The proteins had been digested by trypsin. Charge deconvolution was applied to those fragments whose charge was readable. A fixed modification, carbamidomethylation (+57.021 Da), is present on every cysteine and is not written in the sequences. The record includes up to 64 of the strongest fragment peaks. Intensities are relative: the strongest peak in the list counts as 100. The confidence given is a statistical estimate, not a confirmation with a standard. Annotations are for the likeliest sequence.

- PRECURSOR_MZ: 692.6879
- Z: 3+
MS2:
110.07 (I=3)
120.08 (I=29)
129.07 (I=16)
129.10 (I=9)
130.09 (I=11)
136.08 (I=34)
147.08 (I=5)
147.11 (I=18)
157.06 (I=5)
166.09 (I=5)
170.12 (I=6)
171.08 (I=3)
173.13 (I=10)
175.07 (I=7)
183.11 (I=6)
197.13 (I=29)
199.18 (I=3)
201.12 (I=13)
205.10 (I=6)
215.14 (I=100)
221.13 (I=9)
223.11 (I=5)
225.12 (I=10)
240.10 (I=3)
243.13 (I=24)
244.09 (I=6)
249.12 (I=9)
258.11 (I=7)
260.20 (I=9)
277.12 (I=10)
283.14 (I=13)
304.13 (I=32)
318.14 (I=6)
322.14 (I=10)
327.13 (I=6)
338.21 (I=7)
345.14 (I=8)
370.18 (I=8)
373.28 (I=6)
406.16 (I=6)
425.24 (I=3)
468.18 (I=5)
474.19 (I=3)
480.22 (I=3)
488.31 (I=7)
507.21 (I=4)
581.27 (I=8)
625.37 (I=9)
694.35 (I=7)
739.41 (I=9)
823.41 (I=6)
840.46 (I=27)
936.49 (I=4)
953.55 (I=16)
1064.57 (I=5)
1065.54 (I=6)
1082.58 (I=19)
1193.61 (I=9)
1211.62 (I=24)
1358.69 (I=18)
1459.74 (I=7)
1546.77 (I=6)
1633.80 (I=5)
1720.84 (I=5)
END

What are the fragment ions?
imm(H) 110.07, imm(F) 120.08, y1-18 129.10, y1-17 130.09, int. SS-28 147.08, y1 147.11, int. SS-18 157.06, int. LS-28 173.13, int. SS 175.07, int. LS-18 183.11, int. LS 201.12, a2 215.14, int. TF-28 221.13, b2-18 225.12, b2 243.13, int. TF 249.12, y2 260.20, int. FE 277.12, b3-18 338.21, y3 373.28, int. FEE 406.16, b4-18 425.24, int. TNHD 468.18, int. NHDL 480.22, y4 488.31, int. TFEE 507.21, y5 625.37, y6 739.41, y7 840.46, y8 953.55, y9-18 1064.57, y9 1082.58, y10-18 1193.61, y10 1211.62, y11 1358.69, y12 1459.74, y13 1546.77, y14 1633.80, y15 1720.84

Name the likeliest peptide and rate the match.
EILSSSTFEEITNHDLLK
Assignment confidence: 99%